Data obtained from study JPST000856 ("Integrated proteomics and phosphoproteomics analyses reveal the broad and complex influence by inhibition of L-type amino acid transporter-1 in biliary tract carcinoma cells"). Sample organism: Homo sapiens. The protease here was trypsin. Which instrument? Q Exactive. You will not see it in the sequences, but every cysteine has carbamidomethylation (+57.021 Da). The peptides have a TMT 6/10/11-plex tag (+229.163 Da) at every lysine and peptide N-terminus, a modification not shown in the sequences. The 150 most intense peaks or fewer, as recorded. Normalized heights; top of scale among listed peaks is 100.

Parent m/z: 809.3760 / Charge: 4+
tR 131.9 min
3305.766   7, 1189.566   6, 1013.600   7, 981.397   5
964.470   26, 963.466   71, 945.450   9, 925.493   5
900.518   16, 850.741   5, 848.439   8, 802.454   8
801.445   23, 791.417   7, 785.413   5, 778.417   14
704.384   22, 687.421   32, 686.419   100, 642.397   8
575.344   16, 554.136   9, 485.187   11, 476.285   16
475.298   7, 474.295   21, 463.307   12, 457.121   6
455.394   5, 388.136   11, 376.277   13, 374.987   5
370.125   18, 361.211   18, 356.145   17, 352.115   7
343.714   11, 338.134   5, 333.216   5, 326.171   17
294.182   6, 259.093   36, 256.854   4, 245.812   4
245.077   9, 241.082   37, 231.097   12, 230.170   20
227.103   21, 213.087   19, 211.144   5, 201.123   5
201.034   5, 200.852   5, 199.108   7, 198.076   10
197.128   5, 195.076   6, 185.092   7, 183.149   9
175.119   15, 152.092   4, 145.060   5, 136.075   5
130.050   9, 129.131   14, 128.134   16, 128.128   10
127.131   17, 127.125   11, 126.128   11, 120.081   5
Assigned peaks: 126.128 reporter | 127.125 reporter | 127.131 reporter | 128.128 reporter | 128.134 reporter | 129.131 reporter | 145.060 internal-SG | 175.119 y1 | 183.149 internal-PL-CO | 185.092 internal-DP-CO | 199.108 internal-PE-CO | 201.123 internal-TV | 211.144 internal-PL | 213.087 internal-DP | 227.103 internal-PE | 230.170 whole tag | 231.097 internal-TE | 241.082 internal-EE-H2O | 259.093 internal-EE | 326.171 internal-DPL | 333.216 a1 | 338.134 internal-PEE-H2O | 343.714 y6^2 | 356.145 internal-PEE | 361.211 b1 | 370.125 internal-EEE-H2O | 388.136 internal-EEE | 474.295 b2 | 475.298 b2 isotope | 476.285 y4 | 485.187 internal-PEEE | 575.344 b3 | 686.419 y6 | 687.421 y6 isotope | 704.384 b4 | 791.417 b5 | 801.445 y7 | 802.454 y7 isotope | 848.439 b6 | 900.518 y8 | 945.450 b7-H2O | 963.466 b7 | 964.470 b7 isotope | 1013.600 y9 | 1189.566 b9
ID: MLTESGDPEEEEEEEEELVDPLTTVR (0.99)
Mods: only the fixed ones; Calculated monoisotopic mass: 3233.4860 Da; Precursor error: -3.4 ppm; Share of listed intensity explained: 81%; Bonds covered: 14 of 25; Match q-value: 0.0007; Precursor neutral mass: 3233.475 Da; Order taken from the database: P8-E9, P21-L22, T23-V25